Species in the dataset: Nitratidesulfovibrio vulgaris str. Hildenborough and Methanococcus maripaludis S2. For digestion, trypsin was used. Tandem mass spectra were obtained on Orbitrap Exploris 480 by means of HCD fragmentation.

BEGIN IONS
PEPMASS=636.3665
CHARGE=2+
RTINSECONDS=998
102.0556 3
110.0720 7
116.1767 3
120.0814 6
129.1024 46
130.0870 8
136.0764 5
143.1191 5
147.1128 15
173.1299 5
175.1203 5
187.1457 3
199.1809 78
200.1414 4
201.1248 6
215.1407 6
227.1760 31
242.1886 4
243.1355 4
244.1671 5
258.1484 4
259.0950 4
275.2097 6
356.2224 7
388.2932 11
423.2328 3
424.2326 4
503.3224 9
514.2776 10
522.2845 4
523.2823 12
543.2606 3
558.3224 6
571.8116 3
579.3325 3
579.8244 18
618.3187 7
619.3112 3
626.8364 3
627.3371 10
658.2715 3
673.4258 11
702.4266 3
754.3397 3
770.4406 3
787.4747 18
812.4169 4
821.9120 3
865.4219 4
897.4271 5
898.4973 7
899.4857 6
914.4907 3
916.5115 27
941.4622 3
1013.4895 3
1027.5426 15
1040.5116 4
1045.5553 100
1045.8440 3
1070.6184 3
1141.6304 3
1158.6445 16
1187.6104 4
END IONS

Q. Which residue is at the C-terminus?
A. K, lysine.

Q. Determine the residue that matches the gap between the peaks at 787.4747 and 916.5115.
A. Taking the difference yields 129.0368, in agreement with glutamate (E), residue mass 129.0426.

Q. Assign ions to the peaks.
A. 147.1128 is y1 +K, 275.2097 is y2 +K, 388.2932 is y3 +L, 503.3224 is y4 +D, 673.4258 is y6 +GI, 787.4747 is y7 +N, 916.5115 is y8 +E, 1045.5553 is y9 +E, 523.2823 is y9++, 1158.6445 is y10 +I, 579.8244 is y10++, 227.1760 is b2 +II, 356.2224 is b3 +E, 129.1024 is y1-H2O, 130.0870 is y1-NH3, 770.4406 is y7-NH3, 898.4973 is y8-H2O, 899.4857 is y8-NH3, 1027.5426 is y9-H2O, 514.2776 is y9-H2O++, 1141.6304 is y10-NH3, 199.1809 is a2, 215.1407 is int(IE-CO), 242.1886 is int(LK), 243.1355 is int(IE), 259.0950 is int(EE), 102.0556 is imm(E)

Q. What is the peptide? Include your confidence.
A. IIEENGIDLKK
Posterior probability: 99%

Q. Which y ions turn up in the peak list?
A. y1, y2, y3, y4, y6, y7, y8, y9 and y10.

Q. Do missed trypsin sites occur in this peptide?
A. Yes: after K10 (1 in all).

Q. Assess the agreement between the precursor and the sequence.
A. A theoretical m/z of 636.3639 puts the error at +4.1 ppm.

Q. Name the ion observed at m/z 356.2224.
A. The ion at m/z 356.2224 is b3, corresponding to the first 3 residues (IIE), charge 1+.